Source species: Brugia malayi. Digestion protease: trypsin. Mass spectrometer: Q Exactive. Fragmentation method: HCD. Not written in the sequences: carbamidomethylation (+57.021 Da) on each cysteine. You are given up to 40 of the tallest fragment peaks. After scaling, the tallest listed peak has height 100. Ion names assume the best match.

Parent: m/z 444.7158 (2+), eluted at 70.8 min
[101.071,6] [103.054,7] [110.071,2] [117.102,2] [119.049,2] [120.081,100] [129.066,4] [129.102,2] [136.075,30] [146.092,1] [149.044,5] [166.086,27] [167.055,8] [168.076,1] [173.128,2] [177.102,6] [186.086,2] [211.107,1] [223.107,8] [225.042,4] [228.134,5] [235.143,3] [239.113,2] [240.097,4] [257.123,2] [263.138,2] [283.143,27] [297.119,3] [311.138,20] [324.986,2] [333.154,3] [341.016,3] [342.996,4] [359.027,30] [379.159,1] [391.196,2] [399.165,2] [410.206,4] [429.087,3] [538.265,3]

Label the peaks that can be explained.
Q immonium 101.071
F immonium 120.081
Y immonium 136.075
y1 166.086
internal QG 186.086
y2 223.107
internal VQ 228.134
internal YV-CO 235.143
internal QQ 257.123
internal YV 263.138
a2 283.143
b2 311.138
y3-H2O 333.154
internal YVQ 391.196
b3 410.206
b4 538.265

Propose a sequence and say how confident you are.
FYVQQGF, probability 95%